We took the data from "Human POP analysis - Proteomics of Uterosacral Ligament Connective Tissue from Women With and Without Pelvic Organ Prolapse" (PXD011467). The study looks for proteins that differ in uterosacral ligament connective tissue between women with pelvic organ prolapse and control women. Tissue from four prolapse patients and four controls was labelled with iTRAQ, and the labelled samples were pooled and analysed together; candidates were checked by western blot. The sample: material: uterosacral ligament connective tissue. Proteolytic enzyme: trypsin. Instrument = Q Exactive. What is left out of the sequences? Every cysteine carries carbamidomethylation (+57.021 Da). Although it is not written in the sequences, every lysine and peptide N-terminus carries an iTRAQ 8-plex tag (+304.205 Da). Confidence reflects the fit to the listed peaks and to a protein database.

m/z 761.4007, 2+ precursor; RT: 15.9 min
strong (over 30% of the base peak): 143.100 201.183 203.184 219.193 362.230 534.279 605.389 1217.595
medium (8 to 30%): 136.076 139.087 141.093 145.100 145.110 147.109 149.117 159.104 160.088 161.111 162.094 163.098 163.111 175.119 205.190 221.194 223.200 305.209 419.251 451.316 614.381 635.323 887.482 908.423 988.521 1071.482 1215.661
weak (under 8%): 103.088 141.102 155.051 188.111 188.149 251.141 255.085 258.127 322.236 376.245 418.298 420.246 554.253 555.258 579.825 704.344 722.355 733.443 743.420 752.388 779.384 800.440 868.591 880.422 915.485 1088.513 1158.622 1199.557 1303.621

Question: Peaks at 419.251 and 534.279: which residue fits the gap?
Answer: Gap of 115.028 observed, consistent with residue mass 115.027 for aspartate (D).

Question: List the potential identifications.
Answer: NDTSGEYK
Confidence: secure, 99%

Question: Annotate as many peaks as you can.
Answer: b2 at 534.279, b1 at 419.251, y1 at 451.316, b6 at 908.423, intact tag at 305.209, immonium Y at 136.076, y2 at 614.381, b3 at 635.323, y6 at 988.521, y5 at 887.482, b7 at 1071.482, b5 at 779.384, y4 at 800.440, a6 at 880.422, b4 at 722.355, precursor-H2O^2+ at 752.388, b4-H2O at 704.344, y3 at 743.420

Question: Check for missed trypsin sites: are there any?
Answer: No, none.

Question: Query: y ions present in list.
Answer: y1, y2, y3, y4, y5 and y6.